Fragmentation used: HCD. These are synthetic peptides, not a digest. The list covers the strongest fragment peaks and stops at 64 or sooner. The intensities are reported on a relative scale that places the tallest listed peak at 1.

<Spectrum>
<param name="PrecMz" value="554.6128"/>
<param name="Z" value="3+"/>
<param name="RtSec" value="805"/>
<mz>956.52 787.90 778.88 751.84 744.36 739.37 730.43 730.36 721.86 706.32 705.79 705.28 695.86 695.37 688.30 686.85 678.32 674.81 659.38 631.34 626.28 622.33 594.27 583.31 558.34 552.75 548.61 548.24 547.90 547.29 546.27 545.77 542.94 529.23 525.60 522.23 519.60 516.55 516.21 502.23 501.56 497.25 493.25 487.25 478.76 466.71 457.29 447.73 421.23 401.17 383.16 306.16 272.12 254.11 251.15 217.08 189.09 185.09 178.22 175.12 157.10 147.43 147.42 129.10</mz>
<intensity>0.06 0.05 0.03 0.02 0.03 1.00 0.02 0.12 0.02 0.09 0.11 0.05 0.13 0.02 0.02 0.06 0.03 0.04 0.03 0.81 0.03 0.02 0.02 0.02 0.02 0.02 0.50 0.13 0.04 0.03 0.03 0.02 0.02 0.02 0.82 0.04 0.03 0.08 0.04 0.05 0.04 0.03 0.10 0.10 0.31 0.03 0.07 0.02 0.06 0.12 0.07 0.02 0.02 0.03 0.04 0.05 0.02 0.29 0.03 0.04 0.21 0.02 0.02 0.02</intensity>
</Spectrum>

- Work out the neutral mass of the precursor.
  The calculation (m/z − 1.00728) × 3 returns 1660.817 Da.

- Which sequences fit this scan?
  SPSEPAHPEATTPGKR
Reliability: 99%

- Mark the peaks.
  739.37 [y14²⁺] | 525.60 [y15³⁺] | 631.34 [y12²⁺] | 548.61 [precursor-H2O³⁺] | 478.76 [y9²⁺] | 185.09 [b2] | 157.10 [a2] | 695.86 [y13²⁺] | 401.17 [b4] | 730.36 [y14-H2O²⁺] | 493.25 [y14³⁺] | 706.32 [b7] | 457.29 [y4] | 383.16 [b4-H2O] | 956.52 [y9] | 421.23 [y8-H2O²⁺] | 686.85 [y13-H2O²⁺] | 787.90 [y15²⁺] | 502.23 [b10²⁺] | 217.08 [internal SE] | 175.12 [y1] | 744.36 [b15²⁺] | 659.38 [y6] | 254.11 [b3-H2O] | 547.29 [y10²⁺] | 466.71 [b9²⁺] | 678.32 [a7] | 306.16 [internal PAH] | 594.27 [b12-H2O²⁺] | 189.09 [internal SE-CO] | 272.12 [b3] | 688.30 [b7-H2O] | 622.33 [y12-H2O²⁺] | 552.75 [b11²⁺] | 558.34 [y5]